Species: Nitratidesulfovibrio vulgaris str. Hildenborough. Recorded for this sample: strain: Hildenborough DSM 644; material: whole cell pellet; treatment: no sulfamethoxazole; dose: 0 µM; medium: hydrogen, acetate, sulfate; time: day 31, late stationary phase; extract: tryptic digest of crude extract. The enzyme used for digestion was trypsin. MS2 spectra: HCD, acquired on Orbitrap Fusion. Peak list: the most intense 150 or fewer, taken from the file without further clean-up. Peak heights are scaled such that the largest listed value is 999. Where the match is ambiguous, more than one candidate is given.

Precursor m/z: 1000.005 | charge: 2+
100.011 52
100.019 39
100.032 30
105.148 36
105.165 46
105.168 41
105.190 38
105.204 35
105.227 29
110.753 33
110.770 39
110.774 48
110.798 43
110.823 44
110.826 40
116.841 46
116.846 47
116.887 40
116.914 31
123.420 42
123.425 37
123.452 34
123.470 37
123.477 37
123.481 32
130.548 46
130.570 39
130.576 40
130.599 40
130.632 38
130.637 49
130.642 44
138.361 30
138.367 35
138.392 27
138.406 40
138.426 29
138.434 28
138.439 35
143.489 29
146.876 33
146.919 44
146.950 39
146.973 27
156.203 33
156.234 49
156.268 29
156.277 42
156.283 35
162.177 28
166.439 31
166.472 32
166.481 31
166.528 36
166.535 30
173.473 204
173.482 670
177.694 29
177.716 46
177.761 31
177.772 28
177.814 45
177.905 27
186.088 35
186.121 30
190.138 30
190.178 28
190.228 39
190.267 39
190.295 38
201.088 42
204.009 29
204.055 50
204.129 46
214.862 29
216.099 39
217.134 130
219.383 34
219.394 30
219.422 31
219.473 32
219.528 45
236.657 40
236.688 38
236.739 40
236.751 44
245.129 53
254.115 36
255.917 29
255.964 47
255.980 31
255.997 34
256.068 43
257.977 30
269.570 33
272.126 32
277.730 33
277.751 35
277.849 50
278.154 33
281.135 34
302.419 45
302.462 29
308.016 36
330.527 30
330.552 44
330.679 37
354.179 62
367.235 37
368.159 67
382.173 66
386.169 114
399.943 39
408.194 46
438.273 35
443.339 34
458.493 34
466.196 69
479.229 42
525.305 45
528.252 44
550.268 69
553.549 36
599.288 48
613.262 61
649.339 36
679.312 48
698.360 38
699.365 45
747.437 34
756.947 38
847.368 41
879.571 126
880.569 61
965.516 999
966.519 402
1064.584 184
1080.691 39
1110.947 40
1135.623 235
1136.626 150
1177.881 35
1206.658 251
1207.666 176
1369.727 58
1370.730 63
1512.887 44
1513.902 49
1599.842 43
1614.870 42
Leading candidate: EAANPFYAAVPGIVASYMK (0.99)
PTMs: none | Chemical formula: C93H139N21O26S | Calculated mass: 1997.9921 Da | Share of listed intensity explained: 39% | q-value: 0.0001 | Protein match: Pyruvate:ferredoxin oxidoreductase (poR, Q726T1) | Observed mass: 1997.995 Da | Residues the ladder does not order: E1-A2, P5-F6, P11-I13, S16-Y17, M18-K19
Explained peaks: 201.088 b2 | 254.115 b3-H2O | 272.126 b3 | 278.154 y2 | 354.179 internal AANP | 367.235 internal VPGI | 368.159 b4-H2O | 386.169 b4 | 408.194 internal PFY | 438.273 internal PGIVA | 466.196 b5-NH3 | 479.229 internal PFYA | 525.305 internal PGIVAS | 528.252 y4 | 550.268 internal PFYAA | 599.288 y5 | 613.262 b6-NH3 | 649.339 internal PFYAAV | 698.360 y6 | 847.368 b8-NH3 | 965.516 y9 | 966.519 y9 isotope | 1064.584 y10 | 1135.623 y11 | 1136.626 y11 isotope | 1206.658 y12 | 1207.666 y12 isotope | 1369.727 y13 | 1370.730 y13 isotope